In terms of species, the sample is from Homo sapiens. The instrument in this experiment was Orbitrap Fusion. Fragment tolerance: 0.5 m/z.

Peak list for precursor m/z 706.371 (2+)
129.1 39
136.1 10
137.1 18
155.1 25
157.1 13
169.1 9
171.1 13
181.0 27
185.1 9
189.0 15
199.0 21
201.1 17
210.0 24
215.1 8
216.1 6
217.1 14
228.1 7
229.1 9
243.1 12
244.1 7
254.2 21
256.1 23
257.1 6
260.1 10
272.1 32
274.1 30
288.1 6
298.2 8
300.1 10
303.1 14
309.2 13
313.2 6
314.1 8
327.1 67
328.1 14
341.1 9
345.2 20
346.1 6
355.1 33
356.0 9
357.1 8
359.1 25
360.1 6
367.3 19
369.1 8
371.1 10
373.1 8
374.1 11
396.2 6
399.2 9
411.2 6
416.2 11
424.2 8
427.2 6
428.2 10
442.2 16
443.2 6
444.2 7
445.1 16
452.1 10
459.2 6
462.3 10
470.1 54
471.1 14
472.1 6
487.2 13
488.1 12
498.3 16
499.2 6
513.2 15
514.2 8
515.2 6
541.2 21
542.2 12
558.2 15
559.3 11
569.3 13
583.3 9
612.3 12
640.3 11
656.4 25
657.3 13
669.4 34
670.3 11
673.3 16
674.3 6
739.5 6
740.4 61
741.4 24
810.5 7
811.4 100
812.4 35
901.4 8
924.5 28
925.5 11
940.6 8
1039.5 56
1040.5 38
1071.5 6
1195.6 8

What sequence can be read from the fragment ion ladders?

Neutral precursor mass: 1410.727 Da, from m/z 706.371 at charge 2+.

y ions, from the C-terminus, starting at water plus a proton (19.018):
y? 155.1: +136.1 = a gap, not read here
y? 254.2: +99.1 = V
y? 367.3: +113.1 = L/I
y? 498.3: +131.0 = M
y? 612.3: +114.0 = N
y? 669.4: +57.1 = G
y? 740.4: +71.0 = A
y? 811.4: +71.0 = A
y? 924.5: +113.1 = L/I
y? 1039.5: +115.0 = D
y? 1195.6: +156.1 = a gap that fits R, or G + V (order open)
MH+ minus the last y ion: 216.1 = a gap that fits D + T, or E + S (order open)

Start at 1.007 (a proton) and follow the b series from the N-terminus:
b2 217.1: +216.1 = a gap that fits D + T, or E + S (order open)
b3 274.1: +57.0 = G
b4 373.1: +99.0 = V

Reading, N- to C-terminus: (216.1 Da)GVDLAAGNMLV(136.1 Da) (unresolved stretches are given as masses). Read L as L or I.

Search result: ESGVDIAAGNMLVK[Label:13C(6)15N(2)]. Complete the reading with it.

216.1: ES, 216.075 by calculation
136.1: K[Label:13C(6)15N(2)], 136.109 by calculation
Its calculated mass is 1410.727 Da, and the precursor gives 1410.727.

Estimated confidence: 0.99
Assignments: y8 811.4 | y7 740.4 | y10 1039.5 | b5-H2O 470.1 | y10 iso1 1040.5 | y8 iso1 812.4 | y6 669.4 | b4-H2O 355.1 | b3 274.1 | y9 924.5 | y1 155.1 | y7 iso1 741.4 | b3-H2O 256.1 | b2-H2O 199.0 | y2 254.2 | a4 345.2 | y3 367.3 | y1-H2O 137.1 | y4 498.3 | a2 189.0 | b2 217.1 | b5-H2O iso1 471.1 | y5 612.3 | y6 iso1 670.3 | y9 iso1 925.5 | b4-H2O iso1 356.0 | b6-H2O 583.3 | b4 373.1 | y12 1195.6 | y4 iso1 499.2